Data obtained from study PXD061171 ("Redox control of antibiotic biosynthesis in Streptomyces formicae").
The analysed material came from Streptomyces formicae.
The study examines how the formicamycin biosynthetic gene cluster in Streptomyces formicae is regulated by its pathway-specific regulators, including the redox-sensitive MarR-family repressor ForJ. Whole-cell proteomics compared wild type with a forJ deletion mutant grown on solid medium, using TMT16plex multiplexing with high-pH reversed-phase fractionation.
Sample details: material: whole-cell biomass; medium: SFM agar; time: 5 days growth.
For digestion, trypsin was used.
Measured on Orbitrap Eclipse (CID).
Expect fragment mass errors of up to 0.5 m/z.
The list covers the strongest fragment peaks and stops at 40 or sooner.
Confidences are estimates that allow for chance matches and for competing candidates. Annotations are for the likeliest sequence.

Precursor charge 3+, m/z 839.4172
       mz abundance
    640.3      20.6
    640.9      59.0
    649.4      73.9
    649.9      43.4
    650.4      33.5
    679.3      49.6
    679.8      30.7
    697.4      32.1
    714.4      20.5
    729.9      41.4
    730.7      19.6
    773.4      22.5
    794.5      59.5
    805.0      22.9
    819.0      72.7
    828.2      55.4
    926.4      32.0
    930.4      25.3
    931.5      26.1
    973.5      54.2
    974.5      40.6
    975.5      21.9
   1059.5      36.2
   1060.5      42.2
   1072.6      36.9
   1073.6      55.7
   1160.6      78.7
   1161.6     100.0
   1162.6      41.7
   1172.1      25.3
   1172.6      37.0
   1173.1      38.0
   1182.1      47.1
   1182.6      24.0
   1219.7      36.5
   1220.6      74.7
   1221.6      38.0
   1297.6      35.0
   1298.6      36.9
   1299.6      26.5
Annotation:
y8	930.4
y9	1059.5
y10	1160.6
y11	1297.6
y11²⁺	649.4
b4	697.4
b6	973.5
b7	1072.6
b8	1219.7
b18²⁺	1172.1
b3 or y11-H2O²⁺	640.3
b9²⁺ or b4-H2O	679.3
b6 isotope	974.5
Rank 1: [TMTpro]-ATYGFEVFHTEVNEEQGVR (secure)
Modified residues: a TMTpro tag on the N-terminus
Formula: C106[13C]7H167N27[15N]2O36
Calculated mass: 2515.2304 Da
Intensity explained: 33%
Bond coverage: 8 of 18
Precursor neutral mass: 2515.230 Da
Residues whose order the peaks leave open: A1-G4, F5-E6, V12-V18